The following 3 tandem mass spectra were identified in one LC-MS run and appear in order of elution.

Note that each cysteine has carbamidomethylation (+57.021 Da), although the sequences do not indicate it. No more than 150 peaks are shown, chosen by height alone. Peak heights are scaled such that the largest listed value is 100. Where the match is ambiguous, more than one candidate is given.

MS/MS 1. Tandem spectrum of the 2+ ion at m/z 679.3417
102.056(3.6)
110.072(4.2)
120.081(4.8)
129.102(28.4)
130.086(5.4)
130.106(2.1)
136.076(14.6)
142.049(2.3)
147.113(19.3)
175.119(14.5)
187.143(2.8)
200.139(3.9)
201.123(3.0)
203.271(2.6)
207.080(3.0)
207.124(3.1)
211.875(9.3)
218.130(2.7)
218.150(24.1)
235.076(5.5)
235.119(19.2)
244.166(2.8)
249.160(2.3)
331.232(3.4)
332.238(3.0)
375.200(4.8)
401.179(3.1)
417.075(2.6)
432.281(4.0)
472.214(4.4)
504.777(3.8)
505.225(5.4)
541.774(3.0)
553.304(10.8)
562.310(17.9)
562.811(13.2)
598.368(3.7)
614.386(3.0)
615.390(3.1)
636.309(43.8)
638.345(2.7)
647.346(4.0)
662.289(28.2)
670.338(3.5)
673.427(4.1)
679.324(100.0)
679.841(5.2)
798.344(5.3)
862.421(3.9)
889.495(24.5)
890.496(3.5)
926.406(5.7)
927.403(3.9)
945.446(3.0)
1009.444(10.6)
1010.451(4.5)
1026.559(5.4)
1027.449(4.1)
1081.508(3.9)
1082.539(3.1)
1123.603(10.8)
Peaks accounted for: 129.102 -> y1-H2O+ | 889.495 -> y8+ | 218.150 -> y2+ | 147.113 -> y1+ | 235.119 -> PH internal | 562.310 -> y10++ | 562.811 -> y10++ iso1 | 1123.603 -> y10+ | 553.304 -> y10-H2O++ | 1009.444 -> b9-H2O+ | 926.406 -> b8+ | 235.076 -> b2+ | 130.086 -> y1-NH3+ | 1026.559 -> y9+ | 505.225 -> b9-H2O++ | 798.344 -> b7+ | 1010.451 -> b9-H2O+ iso1 | 110.072 -> immonium H | 673.427 -> y6+ | 1027.449 -> b9+ | 647.346 -> precursor-CH4SO++ | 432.281 -> y4+ | 200.139 -> y2-H2O+ | 927.403 -> b8+ iso1 | 504.777 -> y9-H2O++ | 670.338 -> precursor-H2O++ | 890.496 -> y8+ iso1 | 331.232 -> y3+ | 207.124 -> PH-CO internal | 201.123 -> y2-NH3+ | 207.080 -> a2+ | 130.106 -> y1-H2O+ iso1
Leading candidate: M[Oxidation]SPHTDIQTIAK
Confidence: almost certain, 99%
Error: -1.4 ppm; Cleavages seen: 9 of 11; Protein's organism: Clostridioides difficile; Observed mass: 1356.669 Da

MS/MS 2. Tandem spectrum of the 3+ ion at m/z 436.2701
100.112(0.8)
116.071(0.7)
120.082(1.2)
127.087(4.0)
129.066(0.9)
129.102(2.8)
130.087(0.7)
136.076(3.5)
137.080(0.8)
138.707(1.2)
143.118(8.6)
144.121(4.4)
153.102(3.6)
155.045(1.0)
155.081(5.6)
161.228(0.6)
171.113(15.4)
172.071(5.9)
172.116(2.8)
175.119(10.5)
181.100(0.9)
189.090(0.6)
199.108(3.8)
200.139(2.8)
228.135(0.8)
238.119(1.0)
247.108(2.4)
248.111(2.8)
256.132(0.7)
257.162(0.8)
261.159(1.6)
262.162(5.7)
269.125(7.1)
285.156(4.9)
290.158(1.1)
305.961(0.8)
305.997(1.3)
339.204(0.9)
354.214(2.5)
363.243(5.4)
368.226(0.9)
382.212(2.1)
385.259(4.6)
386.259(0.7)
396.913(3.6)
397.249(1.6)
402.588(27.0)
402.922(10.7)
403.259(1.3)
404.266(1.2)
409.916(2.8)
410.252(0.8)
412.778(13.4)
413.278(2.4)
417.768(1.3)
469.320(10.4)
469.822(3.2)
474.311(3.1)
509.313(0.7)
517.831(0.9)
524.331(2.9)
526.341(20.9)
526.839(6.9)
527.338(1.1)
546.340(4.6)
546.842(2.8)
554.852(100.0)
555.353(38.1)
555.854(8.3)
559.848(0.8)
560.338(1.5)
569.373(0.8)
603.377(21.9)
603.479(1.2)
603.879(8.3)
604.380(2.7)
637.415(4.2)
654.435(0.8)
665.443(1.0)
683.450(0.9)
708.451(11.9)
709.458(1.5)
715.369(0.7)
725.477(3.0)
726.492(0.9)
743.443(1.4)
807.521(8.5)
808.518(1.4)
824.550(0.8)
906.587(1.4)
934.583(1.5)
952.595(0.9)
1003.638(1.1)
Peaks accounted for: 554.852 -> y10++ | 555.353 -> y10++ iso1 | 402.588 -> y11+++ | 603.377 -> y11++ | 526.341 -> y9++ | 171.113 -> a2+ | 412.778 -> y7++ | 708.451 -> y6-NH3+ | 402.922 -> y11+++ iso1 | 175.119 -> y1+ | 469.320 -> y8++ | 807.521 -> y7-NH3+ | 603.879 -> y11++ iso1 | 555.854 -> y10++ iso2 | 269.125 -> PGN internal | 526.839 -> y9++ iso1 | 172.071 -> GN internal | 155.081 -> PG internal | 363.243 -> y6++ | 285.156 -> GNI internal | 546.340 -> y10-NH3++ | 385.259 -> y3+ | 637.415 -> y5-NH3+ | 127.087 -> PG-CO internal | 199.108 -> b2+ | 469.822 -> y8++ iso1 | 725.477 -> y6+ | 524.331 -> y4-NH3+ | 172.116 -> a2+ iso1 | 546.842 -> y10-NH3++ iso1 | 604.380 -> y11++ iso2 | 413.278 -> y7++ iso1 | 709.458 -> y6-NH3+ iso1 | 808.518 -> y7-NH3+ iso1 | 403.259 -> y11+++ iso2 | 527.338 -> y9++ iso2 | 238.119 -> b3-H2O+ | 517.831 -> y9-NH3++ | 181.100 -> b2-H2O+ | 368.226 -> y3-NH3+ | 228.135 -> a3+ | 824.550 -> y7+ | 386.259 -> y3+ iso1 | 256.132 -> b3+
Leading candidate: TPGNIVAIRPLR
Confidence: almost certain, 99%
Error: +0.3 ppm; Cleavages seen: 8 of 11; Protein's organism: Clostridioides difficile; Observed mass: 1305.788 Da

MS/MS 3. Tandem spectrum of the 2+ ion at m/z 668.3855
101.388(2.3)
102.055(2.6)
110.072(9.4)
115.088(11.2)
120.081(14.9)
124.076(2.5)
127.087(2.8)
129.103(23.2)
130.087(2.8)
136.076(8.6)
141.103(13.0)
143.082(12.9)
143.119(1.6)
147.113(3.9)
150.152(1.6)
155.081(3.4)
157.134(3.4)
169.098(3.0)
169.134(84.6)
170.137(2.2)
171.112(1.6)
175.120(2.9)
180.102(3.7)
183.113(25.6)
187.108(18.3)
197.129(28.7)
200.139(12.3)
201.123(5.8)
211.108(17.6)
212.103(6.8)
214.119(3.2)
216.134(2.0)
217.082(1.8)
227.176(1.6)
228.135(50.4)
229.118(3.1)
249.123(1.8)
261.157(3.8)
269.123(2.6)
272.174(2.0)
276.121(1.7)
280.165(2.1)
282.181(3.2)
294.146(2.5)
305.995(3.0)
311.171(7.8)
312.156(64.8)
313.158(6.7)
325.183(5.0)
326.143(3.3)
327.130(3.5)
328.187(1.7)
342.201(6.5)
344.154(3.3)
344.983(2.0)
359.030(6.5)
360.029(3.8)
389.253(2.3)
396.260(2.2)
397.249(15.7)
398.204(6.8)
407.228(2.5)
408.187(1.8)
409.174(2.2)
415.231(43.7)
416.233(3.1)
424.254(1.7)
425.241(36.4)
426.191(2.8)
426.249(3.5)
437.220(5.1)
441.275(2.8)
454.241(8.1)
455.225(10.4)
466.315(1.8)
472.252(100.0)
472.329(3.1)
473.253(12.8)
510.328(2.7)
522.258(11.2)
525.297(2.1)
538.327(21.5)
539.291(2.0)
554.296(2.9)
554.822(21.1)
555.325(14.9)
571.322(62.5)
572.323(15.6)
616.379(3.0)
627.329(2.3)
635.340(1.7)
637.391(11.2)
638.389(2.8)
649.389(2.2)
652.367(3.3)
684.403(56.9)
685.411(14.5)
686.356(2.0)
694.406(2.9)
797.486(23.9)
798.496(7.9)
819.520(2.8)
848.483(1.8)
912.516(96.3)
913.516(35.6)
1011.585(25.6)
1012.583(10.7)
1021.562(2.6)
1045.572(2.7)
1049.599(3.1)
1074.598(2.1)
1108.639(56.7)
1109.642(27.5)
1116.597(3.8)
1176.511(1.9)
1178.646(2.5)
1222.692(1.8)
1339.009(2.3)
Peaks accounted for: 472.252 -> y5+ | 912.516 -> y9+ | 169.134 -> PV-CO internal | 312.156 -> PVD internal | 571.322 -> y6+ | 684.403 -> y7+ | 1108.639 -> y11+ | 228.135 -> b2+ | 415.231 -> y4+ | 425.241 -> PVDI internal | 913.516 -> y9+ iso1 | 197.129 -> PV internal | 1109.642 -> y11+ iso1 | 1011.585 -> y10+ | 797.486 -> y8+ | 129.103 -> y1-H2O+ | 538.327 -> PVDII internal | 554.822 -> y11++ | 211.108 -> b2-NH3+ | 572.323 -> y6+ iso1 | 555.325 -> y11++ iso1 | 685.411 -> y7+ iso1 | 473.253 -> y5+ iso1 | 200.139 -> a2+ | 522.258 -> b5-NH3+ | 637.391 -> PVDIIV internal | 1012.583 -> y10+ iso1 | 455.225 -> y5-NH3+ | 798.496 -> y8+ iso1 | 311.171 -> NPV internal | 212.103 -> NP internal | 398.204 -> y4-NH3+ | 313.158 -> PVD internal iso1 | 342.201 -> DII internal | 201.123 -> DI-CO internal | 325.183 -> b3+ | 147.113 -> y1+ | 261.157 -> y2+ | 426.249 -> PVDI internal iso1 | 155.081 -> GP internal | 652.367 -> b6+ | 229.118 -> DI internal | 416.233 -> y4+ iso1 | 554.296 -> y6-NH3+ | 638.389 -> PVDIIV internal iso1 | 127.087 -> GP-CO internal | 130.087 -> y1-NH3+ | 269.123 -> PGN internal | 407.228 -> b4-NH3+ | 396.260 -> a4+ | 170.137 -> PV-CO internal iso1 | 1222.692 -> y12+ | 635.340 -> b6-NH3+ | 328.187 -> VDI internal | 424.254 -> b4+ | 227.176 -> II internal
Leading candidate: INPVDIIVGPGNK
Confidence: almost certain, 99%
Error: +0.5 ppm; Cleavages seen: 11 of 12; Protein's organism: Clostridioides difficile; Observed mass: 1334.756 Da

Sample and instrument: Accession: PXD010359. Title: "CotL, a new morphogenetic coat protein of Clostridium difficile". The origin of the sample is Clostridioides difficile 630. Recorded for this sample: strain: 630; material: spores; extract: total spore proteins, urea 8 M. Protease for the digest: trypsin. The instrument was Q Exactive HF, and the fragmentation method was HCD.